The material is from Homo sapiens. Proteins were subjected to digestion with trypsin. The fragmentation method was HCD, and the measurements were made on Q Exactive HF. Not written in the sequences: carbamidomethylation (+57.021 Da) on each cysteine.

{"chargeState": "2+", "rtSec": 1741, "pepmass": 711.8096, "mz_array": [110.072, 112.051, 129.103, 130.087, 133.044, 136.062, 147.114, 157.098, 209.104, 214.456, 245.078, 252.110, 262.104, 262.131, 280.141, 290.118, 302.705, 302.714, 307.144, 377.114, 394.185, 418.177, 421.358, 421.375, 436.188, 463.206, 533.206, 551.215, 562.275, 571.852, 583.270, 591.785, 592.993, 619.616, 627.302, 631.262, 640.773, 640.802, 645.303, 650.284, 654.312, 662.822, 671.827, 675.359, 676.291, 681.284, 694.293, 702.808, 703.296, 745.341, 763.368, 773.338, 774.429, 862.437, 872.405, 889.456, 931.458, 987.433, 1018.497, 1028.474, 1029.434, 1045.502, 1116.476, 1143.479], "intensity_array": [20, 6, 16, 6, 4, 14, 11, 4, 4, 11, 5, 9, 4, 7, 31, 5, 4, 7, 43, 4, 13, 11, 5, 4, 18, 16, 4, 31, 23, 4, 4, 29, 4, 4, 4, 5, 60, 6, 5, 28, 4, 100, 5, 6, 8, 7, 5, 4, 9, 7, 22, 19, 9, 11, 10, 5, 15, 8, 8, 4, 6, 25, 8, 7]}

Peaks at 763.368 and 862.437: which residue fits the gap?
The peaks are 99.069 apart, matching valine (V) with residue mass 99.068.

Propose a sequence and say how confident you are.
AAHNS(+79.97)VIVDECK
Confidence in the match: 99%

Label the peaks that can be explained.
110.07 = H immonium, 129.10 = y1-H2O, 130.09 = y1-NH3, 133.04 = C(cam) immonium, 147.11 = y1, 209.10 = internal AH, 245.08 = internal DE, 252.11 = internal HN, 262.13 = b3-H2O, 280.14 = b3, 290.12 = y2-NH3, 307.14 = y2, 394.19 = b4, 418.18 = y3-H2O, 436.19 = y3, 463.21 = b5-H3PO4, 533.21 = y4-H2O, 551.22 = y4, 562.28 = b6-H3PO4, 591.79 = y10-H3PO4++, 627.30 = y11-H3PO4++, 640.77 = y10++, 650.28 = y5, 662.82 = p-H3PO4++, 675.36 = b7-H3PO4, 676.29 = y11++, 702.81 = p-H2O++, 703.30 = p-NH3++, 745.34 = a7, 763.37 = y6, 773.34 = b7, 774.43 = b8-H3PO4, 862.44 = y7, 872.41 = b8, 889.46 = b9-H3PO4, 931.46 = y8-H3PO4, 987.43 = b9, 1018.50 = b10-H3PO4, 1029.43 = y8, 1045.50 = y9-H3PO4, 1116.48 = b10, 1143.48 = y9

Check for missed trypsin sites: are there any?
The peptide contains none.